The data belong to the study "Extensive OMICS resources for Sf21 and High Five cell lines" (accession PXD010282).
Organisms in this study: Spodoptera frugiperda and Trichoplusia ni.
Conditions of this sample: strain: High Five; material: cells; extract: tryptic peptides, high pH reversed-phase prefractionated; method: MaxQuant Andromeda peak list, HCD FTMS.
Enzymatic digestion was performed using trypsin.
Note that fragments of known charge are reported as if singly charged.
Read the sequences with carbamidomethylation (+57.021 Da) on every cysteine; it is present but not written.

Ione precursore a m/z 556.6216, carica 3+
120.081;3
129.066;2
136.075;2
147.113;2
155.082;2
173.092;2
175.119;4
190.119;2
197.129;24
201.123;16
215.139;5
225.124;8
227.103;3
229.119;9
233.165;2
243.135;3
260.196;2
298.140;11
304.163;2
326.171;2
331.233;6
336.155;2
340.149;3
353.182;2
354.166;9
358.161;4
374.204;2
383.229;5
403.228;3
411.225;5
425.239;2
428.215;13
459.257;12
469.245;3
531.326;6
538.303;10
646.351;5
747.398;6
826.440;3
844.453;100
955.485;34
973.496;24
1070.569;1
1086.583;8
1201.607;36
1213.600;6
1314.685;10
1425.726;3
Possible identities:
1. (-18.01)-EIEIDIEPTDKVER (tentative)
Fragment annotation:
- y1, 175.119
- a2, 197.129
- internal ID-CO, 201.123
- internal IE-CO, 215.139
- b2, 225.124
- internal EP, 227.103
- internal ID, 229.119
- internal IE, 243.135
- y2, 304.163
- a3, 326.171
- b3-H2O, 336.155
- internal EID-H2O, 340.149
- b3, 354.166
- internal EID, 358.161
- y6++, 374.204
- y3, 403.228
- y4, 531.326
- y5, 646.351
- y6, 747.398
- y7-H2O, 826.440
- y7, 844.453
- y8-H2O, 955.485
- y8, 973.496
- y9, 1086.583
- y10, 1201.607
- y11, 1314.685
- y12-H2O, 1425.726